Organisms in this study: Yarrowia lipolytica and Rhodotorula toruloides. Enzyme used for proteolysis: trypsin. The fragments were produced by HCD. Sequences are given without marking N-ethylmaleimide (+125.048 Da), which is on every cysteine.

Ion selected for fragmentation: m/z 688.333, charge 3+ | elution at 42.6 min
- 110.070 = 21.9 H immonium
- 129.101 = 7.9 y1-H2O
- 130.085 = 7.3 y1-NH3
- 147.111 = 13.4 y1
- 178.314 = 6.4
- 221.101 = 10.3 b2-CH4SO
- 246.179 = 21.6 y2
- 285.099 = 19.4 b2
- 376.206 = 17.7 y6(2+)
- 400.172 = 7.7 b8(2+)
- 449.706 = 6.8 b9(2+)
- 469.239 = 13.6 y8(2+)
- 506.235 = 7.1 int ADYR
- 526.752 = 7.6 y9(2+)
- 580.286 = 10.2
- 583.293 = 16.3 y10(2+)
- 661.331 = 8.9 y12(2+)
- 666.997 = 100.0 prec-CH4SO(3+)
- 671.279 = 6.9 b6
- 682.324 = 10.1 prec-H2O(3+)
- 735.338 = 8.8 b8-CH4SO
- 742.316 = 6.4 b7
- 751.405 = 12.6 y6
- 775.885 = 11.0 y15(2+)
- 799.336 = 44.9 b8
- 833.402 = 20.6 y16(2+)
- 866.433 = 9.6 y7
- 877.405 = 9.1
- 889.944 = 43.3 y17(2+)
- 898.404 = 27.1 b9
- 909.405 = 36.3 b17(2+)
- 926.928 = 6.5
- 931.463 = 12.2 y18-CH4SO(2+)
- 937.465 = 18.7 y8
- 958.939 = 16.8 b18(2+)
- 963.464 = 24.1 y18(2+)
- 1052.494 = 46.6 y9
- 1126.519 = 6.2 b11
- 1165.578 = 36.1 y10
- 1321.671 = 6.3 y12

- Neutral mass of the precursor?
  The value is 2061.977 Da, the product of (m/z − 1.00728) and 3.

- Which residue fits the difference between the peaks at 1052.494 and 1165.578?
  Observed difference: 113.084. Matching residue: leucine or isoleucine (L/I). Residue mass: 113.084.

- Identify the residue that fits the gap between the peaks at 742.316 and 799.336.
  The match is glycine (G): gap 57.020, residue mass 57.021.

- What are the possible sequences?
  HM[Oxidation]IDTGAGVIDADYRGEVK - high, 99%

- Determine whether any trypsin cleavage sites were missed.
  1, C-terminal to R15.